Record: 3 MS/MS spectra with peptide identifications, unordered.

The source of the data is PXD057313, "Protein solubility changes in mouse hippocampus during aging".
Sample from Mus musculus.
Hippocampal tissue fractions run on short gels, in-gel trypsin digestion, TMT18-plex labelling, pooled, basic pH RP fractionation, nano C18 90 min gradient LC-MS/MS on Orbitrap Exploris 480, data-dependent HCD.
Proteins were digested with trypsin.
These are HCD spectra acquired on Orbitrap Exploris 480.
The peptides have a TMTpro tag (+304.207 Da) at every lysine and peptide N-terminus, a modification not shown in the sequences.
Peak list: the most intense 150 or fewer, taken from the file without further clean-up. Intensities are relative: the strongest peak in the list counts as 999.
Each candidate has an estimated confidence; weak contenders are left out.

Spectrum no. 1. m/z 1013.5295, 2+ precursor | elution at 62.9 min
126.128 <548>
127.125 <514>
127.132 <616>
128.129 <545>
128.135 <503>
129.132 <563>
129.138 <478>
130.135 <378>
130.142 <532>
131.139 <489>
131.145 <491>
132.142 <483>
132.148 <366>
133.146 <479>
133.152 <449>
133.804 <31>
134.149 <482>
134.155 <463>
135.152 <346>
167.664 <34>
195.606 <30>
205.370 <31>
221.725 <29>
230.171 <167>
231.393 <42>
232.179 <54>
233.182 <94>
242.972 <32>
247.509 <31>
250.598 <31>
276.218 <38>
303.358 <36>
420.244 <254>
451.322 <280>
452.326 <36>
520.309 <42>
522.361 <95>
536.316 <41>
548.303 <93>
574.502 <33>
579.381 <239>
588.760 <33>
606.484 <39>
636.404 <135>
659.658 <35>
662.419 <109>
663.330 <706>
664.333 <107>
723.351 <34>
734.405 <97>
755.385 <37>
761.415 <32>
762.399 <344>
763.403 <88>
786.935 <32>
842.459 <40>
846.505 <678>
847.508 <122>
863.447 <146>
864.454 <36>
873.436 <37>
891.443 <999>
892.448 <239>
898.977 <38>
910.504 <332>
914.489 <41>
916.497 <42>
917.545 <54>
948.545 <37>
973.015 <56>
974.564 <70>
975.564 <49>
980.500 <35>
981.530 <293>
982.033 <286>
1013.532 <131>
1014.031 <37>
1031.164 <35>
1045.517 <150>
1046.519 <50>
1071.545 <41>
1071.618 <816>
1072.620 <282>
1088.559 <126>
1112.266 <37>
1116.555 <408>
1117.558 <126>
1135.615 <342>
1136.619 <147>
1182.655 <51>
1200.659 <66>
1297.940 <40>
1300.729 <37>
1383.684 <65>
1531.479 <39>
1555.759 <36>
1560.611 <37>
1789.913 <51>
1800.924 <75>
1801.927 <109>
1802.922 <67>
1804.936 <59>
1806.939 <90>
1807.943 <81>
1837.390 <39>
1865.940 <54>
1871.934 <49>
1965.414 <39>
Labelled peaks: 126.128 reporter ion; 127.125 reporter ion; 127.132 reporter ion; 128.129 reporter ion; 128.135 reporter ion; 129.132 reporter ion; 129.138 reporter ion; 130.135 reporter ion; 130.142 reporter ion; 131.139 reporter ion; 131.145 reporter ion; 132.142 reporter ion; 132.148 reporter ion; 133.146 reporter ion; 133.152 reporter ion; 134.149 reporter ion; 134.155 reporter ion; 135.152 reporter ion; 420.244 b1; 451.322 y1; 452.326 y1 M+1; 520.309 a2; 522.361 y2; 548.303 b2; 579.381 y3; 662.419 y4-CH4SO; 663.330 b3; 664.333 b3 M+1; 734.405 a4; 762.399 b4; 763.403 b4 M+1; 846.505 y6-CH4SO; 847.508 y6-CH4SO M+1; 863.447 a5; 864.454 a5 M+1; 873.436 b5-H2O; 891.443 b5; 892.448 b5 M+1; 910.504 y6; 917.545 y7-CH4SO; 974.564 y8-CH4SO; 975.564 y8-CH4SO M+1; 981.530 precursor-CH4SO^2+; 982.033 precursor-CH4SO^2+ M+1; 1013.532 precursor^2+; 1014.031 precursor^2+ M+1; 1045.517 b7; 1046.519 b7 M+1; 1071.618 y9-CH4SO; 1072.620 y9-CH4SO M+1; 1088.559 a8; 1116.555 b8; 1117.558 b8 M+1; 1135.615 y9; 1136.619 y9 M+1; 1200.659 y10-CH4SO; 1383.684 b11-CH4SO
Top candidate: DQDVEPGAPSM[+15.9949]GAK
How sure: 99%
Next best: none
Modified residues: oxidation on M11 | Elemental formula: C73[13C]14H142N18[15N]4O30S | Precursor mass error: +5.4 ppm | Intensity explained: 87% | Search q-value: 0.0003 | Order taken from the database: P6-G7, P9-M11

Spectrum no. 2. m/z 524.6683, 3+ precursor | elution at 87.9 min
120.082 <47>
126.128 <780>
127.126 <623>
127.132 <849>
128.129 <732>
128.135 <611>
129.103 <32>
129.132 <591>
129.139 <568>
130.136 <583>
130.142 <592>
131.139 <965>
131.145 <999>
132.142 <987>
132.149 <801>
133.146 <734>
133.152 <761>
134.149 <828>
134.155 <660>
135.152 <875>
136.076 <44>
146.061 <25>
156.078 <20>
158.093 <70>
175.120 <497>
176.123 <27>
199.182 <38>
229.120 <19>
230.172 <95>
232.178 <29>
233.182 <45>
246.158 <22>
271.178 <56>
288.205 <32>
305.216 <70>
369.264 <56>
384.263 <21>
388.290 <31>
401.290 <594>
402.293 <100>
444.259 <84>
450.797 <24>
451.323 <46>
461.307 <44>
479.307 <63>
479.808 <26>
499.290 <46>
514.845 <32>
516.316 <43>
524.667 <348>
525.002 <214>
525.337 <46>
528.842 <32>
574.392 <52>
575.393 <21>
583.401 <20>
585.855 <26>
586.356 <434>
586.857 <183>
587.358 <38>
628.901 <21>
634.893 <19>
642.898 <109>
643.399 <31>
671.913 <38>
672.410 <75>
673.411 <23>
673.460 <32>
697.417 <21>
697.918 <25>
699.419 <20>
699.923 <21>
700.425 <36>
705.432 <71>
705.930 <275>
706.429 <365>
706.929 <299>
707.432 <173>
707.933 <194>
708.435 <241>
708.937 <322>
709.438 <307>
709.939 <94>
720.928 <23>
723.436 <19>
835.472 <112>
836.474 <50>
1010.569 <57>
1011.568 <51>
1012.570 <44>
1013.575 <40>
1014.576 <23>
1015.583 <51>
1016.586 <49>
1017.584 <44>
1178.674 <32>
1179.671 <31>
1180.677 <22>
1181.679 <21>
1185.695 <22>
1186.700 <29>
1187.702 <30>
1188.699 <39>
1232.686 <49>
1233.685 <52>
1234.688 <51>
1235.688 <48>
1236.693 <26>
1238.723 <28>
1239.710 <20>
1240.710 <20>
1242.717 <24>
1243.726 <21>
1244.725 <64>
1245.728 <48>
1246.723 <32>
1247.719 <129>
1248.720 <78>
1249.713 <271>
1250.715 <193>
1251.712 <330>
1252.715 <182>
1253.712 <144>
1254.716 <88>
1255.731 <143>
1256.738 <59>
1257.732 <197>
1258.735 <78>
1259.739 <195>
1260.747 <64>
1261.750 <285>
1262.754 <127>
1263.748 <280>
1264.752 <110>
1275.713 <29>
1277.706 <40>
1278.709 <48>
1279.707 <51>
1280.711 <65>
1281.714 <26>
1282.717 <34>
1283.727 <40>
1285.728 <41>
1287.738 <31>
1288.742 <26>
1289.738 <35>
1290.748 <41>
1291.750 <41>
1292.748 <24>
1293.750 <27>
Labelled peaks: 126.128 reporter ion; 127.126 reporter ion; 127.132 reporter ion; 128.129 reporter ion; 128.135 reporter ion; 129.132 reporter ion; 129.139 reporter ion; 130.136 reporter ion; 130.142 reporter ion; 131.139 reporter ion; 131.145 reporter ion; 132.142 reporter ion; 132.149 reporter ion; 133.146 reporter ion; 133.152 reporter ion; 134.149 reporter ion; 134.155 reporter ion; 135.152 reporter ion; 136.076 immonium Y; 158.093 y1-NH3; 175.120 y1; 176.123 y1 M+1; 271.178 y2-NH3; 288.205 y2; 305.216 tag ion; 369.264 b1^2+; 384.263 y3-NH3; 401.290 y3; 402.293 y3 M+1; 450.797 b2^2+; 479.307 b3^2+; 479.808 b3^2+ M+1; 499.290 y4-NH3; 516.316 y4; 524.667 precursor^3+; 525.002 precursor^3+ M+1; 525.337 precursor^3+ M+2; 528.842 b4^2+; 586.356 b5^2+; 586.857 b5^2+ M+1; 587.358 b5^2+ M+2; 642.898 b6^2+; 643.399 b6^2+ M+1; 672.410 y6; 673.411 y6 M+1; 835.472 y7; 836.474 y7 M+1
Top candidate: KYGVDLIR
How sure: 99%
Next best: none
Modified residues: only the fixed ones | Elemental formula: C60[13C]14H124N14[15N]4O18 | Precursor mass error: +8.8 ppm | Intensity explained: 68% | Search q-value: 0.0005 | Order taken from the database: none

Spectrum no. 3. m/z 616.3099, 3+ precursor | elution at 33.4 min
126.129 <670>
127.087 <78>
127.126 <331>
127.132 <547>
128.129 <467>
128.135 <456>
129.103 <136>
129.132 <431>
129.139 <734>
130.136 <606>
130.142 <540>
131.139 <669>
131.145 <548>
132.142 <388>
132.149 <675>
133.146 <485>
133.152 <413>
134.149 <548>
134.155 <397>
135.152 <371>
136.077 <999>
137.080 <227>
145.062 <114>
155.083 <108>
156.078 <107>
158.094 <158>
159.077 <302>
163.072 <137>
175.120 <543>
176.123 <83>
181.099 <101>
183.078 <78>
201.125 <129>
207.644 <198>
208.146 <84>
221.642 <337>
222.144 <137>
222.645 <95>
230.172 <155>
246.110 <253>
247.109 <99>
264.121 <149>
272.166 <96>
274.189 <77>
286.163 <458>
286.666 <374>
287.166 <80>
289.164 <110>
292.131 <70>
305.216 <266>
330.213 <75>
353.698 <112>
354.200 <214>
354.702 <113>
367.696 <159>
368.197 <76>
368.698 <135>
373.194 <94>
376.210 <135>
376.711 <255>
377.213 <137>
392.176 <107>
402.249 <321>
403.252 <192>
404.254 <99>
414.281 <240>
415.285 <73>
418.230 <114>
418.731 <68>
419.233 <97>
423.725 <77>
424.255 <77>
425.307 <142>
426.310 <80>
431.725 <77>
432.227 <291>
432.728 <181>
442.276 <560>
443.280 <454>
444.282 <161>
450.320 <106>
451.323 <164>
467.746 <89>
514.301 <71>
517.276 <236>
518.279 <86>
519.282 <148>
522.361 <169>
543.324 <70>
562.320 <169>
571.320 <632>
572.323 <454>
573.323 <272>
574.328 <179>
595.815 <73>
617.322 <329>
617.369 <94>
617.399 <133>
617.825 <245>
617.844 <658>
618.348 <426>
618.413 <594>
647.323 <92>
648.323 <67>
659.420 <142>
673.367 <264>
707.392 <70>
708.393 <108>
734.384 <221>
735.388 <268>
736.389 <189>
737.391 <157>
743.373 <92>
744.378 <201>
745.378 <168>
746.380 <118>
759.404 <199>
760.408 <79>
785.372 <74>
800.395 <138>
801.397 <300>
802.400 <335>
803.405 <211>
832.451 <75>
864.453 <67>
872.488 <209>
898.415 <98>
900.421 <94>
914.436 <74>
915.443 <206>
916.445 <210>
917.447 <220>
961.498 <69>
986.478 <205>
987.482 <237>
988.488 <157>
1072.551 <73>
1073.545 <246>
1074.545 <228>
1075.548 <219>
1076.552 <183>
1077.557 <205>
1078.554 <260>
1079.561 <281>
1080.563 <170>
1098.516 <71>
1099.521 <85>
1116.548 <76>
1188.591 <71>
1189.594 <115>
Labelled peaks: 126.129 reporter ion; 127.126 reporter ion; 127.132 reporter ion; 128.129 reporter ion; 128.135 reporter ion; 129.132 reporter ion; 129.139 reporter ion; 130.136 reporter ion; 130.142 reporter ion; 131.139 reporter ion; 131.145 reporter ion; 132.142 reporter ion; 132.149 reporter ion; 133.146 reporter ion; 133.152 reporter ion; 134.149 reporter ion; 134.155 reporter ion; 135.152 reporter ion; 136.077 immonium Y; 137.080 immonium Y M+1; 158.094 y1-NH3; 175.120 y1; 176.123 y1 M+1; 221.642 b1^2+; 222.144 b1^2+ M+1; 286.163 b2^2+; 289.164 y2; 305.216 tag ion; 367.696 b3^2+; 368.197 b3^2+ M+1; 402.249 y3; 403.252 y3 M+1; 404.254 y3 M+2; 414.281 a1; 415.285 a1 M+1; 431.725 b4^2+; 442.276 b1; 517.276 y4; 518.279 y4 M+1; 543.324 a2; 571.320 b2; 572.323 b2 M+1; 573.323 b2 M+2; 574.328 b2 M+3; 734.384 b3; 743.373 y6; 800.395 y7; 914.436 y8
Top candidate: HEYQANGPEDLNR
How sure: 99%
Next best: none
Modified residues: only the fixed ones | Elemental formula: C72[13C]7H120N22[15N]2O27 | Precursor mass error: +8.0 ppm | Intensity explained: 50% | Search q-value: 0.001 | Order taken from the database: P8-E9